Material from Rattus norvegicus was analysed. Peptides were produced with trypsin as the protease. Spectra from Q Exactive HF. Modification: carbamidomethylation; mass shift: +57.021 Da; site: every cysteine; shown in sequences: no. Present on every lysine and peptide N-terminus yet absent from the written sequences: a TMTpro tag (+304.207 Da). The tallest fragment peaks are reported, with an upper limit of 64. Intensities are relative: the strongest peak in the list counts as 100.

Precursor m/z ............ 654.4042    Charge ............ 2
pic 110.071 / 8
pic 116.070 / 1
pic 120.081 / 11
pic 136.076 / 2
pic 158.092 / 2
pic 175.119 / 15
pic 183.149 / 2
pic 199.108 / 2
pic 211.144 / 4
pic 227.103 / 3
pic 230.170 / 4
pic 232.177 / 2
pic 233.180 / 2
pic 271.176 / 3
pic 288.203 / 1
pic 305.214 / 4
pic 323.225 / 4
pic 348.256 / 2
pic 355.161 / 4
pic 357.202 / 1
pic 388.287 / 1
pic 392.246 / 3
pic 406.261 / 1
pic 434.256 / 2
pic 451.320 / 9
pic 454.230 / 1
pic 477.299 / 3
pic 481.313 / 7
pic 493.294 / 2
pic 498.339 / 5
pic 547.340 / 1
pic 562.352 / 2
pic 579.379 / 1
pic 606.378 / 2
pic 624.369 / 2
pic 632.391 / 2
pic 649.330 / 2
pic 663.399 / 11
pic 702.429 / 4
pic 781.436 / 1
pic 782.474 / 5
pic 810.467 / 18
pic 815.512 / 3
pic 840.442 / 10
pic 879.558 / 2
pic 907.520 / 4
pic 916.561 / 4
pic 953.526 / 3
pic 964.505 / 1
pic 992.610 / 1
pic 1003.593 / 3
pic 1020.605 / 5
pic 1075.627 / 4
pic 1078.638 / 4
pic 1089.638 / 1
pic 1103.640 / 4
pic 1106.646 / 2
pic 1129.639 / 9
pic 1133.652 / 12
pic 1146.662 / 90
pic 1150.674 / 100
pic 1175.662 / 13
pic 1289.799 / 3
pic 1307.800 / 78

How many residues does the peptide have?
Length: 9 residues.

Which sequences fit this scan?
STLGFPLIR
Confidence: confident, 99%

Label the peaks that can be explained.
120.081 imm(F), 158.092 y1-NH3, 175.119 y1, 271.176 y2-NH3, 288.203 y2, 305.214 cleaved tag, 392.246 b1, 481.313 y4-NH3, 493.294 b2, 498.339 y4, 606.378 b3, 663.399 b4, 702.429 y6, 782.474 a5, 810.467 b5, 815.512 y7, 907.520 b6, 916.561 y8, 992.610 a7, 1020.605 b7, 1307.800 parent

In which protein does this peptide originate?
Vacuolar protein sorting 13 homolog D (Vps13d, A0A8I6GHP9), residues 4016 to 4024 (not unique: other genes encoding it, 1).

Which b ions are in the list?
b1, b2, b3, b4, b5, b6 and b7.